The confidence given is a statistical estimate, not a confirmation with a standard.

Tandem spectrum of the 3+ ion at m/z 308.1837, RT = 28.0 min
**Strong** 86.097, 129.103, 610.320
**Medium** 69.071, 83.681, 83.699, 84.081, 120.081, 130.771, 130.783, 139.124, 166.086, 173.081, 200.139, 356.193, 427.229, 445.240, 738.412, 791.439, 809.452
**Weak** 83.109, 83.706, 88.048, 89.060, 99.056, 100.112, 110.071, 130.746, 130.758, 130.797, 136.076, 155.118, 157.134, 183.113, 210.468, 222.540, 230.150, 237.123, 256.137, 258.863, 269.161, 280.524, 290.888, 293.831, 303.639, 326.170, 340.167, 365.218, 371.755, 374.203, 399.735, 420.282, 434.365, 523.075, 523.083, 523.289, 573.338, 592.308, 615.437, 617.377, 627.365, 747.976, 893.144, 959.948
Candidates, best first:
* IAKSGTKAF (99%)
PTMs: none
Chemical formula: C42H71N11O12
Precursor mass error: +1.0 ppm
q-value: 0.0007
Fragment ions: 166.09 y1+, 237.12 y2+, 365.22 y3+, 183.11 y3++, 523.29 y5+, 610.32 y6+, 738.41 y7+, 809.45 y8+, 592.31 y6-H2O+, 791.44 y8-H2O+, 157.13 a2+, 200.14 int. AK, 230.15 int. TK, 374.20 int. KSGT, 84.08 imm(K-NH3), 86.10 imm(L/I), 120.08 imm(F)

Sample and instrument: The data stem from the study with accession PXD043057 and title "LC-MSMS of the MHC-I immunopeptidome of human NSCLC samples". Species: Homo sapiens. Sample conditions: material: lung tumor tissue; clinical group: non-small cell lung carcinoma; extract: MHC class I immunoprecipitation (W6/32), eluted peptides. Sample preparation did not include digestion with a protease. The instrument used was orbitrap.